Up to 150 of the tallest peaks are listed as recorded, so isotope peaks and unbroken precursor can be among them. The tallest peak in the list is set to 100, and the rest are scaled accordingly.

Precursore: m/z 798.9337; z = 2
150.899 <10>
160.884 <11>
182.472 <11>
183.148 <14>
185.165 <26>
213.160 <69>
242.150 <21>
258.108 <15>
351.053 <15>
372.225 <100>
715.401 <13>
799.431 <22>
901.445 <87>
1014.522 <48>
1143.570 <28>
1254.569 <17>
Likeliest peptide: VLLQEIGQSQEPGAK [good]
Modified residues: none
Formula: C69H117N19O24
Precursor error: +0.6 ppm
Explained intensity: 78%
Observed mass: 1595.853 Da
Cleavage: one end was not made by the enzyme
Peak labels: 372.225 -> y4, 901.445 -> y9, 213.160 -> b2, 1014.522 -> y10, 1143.570 -> y11, 185.165 -> a2, 242.150 -> internal LQ, 258.108 -> internal QE

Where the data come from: Organisms in this study: Spodoptera frugiperda and Trichoplusia ni. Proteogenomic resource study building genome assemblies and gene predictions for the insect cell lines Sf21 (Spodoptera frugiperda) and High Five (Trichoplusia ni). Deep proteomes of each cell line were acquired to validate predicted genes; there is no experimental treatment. Sample details: strain: High Five; material: cells; extract: tryptic peptides, high pH reversed-phase prefractionated; method: MaxQuant Andromeda peak list, HCD FTMS. Protease for the digest: trypsin. Charge deconvolution was applied to those fragments whose charge was readable.